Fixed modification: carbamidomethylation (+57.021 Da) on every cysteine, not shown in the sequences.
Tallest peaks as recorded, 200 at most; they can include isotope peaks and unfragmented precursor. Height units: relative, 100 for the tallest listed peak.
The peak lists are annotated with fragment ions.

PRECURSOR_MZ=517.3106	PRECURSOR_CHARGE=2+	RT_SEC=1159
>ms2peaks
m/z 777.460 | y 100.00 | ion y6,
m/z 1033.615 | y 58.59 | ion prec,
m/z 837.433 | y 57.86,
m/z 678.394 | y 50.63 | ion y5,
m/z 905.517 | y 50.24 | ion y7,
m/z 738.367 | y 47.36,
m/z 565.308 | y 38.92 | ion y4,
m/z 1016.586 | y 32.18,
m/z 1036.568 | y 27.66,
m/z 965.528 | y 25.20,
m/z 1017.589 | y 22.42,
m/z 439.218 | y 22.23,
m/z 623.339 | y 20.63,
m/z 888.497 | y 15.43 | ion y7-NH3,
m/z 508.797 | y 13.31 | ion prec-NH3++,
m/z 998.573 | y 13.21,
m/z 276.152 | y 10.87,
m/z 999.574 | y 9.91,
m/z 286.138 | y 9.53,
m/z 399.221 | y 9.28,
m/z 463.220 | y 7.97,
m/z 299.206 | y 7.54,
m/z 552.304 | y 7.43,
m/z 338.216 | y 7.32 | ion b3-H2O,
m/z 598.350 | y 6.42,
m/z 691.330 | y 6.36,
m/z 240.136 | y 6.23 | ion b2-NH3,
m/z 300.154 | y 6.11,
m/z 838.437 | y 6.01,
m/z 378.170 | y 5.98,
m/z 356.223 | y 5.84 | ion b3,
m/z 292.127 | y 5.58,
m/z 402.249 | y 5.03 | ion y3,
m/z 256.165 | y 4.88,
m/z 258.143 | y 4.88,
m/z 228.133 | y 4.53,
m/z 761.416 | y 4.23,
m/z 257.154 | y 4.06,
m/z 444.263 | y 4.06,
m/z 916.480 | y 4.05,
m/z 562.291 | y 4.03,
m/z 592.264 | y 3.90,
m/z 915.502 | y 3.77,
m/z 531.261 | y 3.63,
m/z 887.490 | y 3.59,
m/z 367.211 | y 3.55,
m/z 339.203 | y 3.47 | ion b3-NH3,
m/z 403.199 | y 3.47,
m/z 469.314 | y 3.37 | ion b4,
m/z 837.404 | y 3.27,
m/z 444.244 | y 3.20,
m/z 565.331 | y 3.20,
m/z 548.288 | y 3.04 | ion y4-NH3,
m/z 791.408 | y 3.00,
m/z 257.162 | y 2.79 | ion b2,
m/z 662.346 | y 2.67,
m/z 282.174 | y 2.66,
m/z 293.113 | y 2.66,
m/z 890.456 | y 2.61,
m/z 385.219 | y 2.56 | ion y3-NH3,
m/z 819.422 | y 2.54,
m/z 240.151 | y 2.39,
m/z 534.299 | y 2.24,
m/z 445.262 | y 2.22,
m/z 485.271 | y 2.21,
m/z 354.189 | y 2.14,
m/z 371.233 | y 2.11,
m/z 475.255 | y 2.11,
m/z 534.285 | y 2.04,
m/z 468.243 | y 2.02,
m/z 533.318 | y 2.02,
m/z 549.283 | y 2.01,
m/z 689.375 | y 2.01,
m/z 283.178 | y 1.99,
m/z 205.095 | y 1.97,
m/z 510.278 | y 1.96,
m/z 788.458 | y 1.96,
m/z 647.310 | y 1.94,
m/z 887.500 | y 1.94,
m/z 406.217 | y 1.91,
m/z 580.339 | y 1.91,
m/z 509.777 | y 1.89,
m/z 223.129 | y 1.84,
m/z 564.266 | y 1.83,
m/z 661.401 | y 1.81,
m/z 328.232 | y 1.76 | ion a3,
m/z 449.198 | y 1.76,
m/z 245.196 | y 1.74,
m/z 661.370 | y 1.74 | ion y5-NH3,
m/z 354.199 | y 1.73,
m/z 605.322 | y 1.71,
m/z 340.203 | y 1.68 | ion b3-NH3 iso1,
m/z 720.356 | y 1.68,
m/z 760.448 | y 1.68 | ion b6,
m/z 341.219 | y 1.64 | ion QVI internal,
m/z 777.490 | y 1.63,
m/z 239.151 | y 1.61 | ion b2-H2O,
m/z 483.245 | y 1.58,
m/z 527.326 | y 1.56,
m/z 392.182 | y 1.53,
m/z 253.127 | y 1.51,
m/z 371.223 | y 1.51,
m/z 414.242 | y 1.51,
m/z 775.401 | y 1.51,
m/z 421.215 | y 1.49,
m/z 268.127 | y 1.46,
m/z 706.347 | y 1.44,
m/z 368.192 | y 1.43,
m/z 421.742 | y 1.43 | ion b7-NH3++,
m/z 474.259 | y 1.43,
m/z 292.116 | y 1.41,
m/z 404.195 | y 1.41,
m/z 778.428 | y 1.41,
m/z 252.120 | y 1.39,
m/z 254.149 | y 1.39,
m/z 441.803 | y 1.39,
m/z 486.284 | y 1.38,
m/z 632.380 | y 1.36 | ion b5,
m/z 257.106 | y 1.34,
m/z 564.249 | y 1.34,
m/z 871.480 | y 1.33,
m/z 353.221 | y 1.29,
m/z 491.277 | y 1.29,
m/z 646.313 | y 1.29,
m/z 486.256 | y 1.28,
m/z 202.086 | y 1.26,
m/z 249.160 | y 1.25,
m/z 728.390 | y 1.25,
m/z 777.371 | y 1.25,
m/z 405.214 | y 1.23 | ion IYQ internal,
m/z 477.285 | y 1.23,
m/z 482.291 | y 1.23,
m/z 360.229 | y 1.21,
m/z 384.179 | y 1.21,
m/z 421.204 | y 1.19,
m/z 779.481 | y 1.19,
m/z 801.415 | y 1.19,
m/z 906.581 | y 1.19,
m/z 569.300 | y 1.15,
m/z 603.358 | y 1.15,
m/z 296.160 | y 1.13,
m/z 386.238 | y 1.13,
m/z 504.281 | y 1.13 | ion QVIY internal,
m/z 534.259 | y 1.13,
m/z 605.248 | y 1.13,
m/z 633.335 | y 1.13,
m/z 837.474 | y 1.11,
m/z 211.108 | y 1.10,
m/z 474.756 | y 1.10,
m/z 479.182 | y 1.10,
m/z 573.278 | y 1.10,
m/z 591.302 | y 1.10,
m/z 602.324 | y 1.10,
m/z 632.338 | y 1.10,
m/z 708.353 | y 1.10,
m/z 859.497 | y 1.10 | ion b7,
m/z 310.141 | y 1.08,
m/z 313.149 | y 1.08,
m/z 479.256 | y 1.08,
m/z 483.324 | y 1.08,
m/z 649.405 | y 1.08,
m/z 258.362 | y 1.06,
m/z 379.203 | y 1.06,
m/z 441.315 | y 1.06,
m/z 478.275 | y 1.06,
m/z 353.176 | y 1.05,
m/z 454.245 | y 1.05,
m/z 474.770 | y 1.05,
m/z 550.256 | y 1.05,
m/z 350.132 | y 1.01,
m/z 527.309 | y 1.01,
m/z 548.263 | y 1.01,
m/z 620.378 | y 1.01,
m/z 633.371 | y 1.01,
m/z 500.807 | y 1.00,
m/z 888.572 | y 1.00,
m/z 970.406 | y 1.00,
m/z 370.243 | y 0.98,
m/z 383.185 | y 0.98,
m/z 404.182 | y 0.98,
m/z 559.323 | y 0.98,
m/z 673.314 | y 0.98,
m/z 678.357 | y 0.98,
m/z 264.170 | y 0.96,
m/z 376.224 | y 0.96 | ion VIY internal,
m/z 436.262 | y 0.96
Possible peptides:
1. KQVIYQVR [confident, 99%]
Modified residues: none | Molecular formula: C47H80N14O12 | Precursor mass error: -1.3 ppm | Explained intensity: 39% | Backbone bonds with an ion: 7 of 7 | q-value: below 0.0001 | Protein: O-antigen polymerase (CCNA_00164, A0A0H3C5B6) | Protein positions: 591-598 | Taxon: Caulobacter vibrioides | Residues the ladder does not order: none

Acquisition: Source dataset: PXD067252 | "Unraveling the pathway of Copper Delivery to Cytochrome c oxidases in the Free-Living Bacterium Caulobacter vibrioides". Species: Caulobacter vibrioides NA1000. Sample conditions: strain: NA1000; material: whole cells. Proteolysis was carried out with trypsin. The experiment used timsTOF Pro as its mass spectrometer.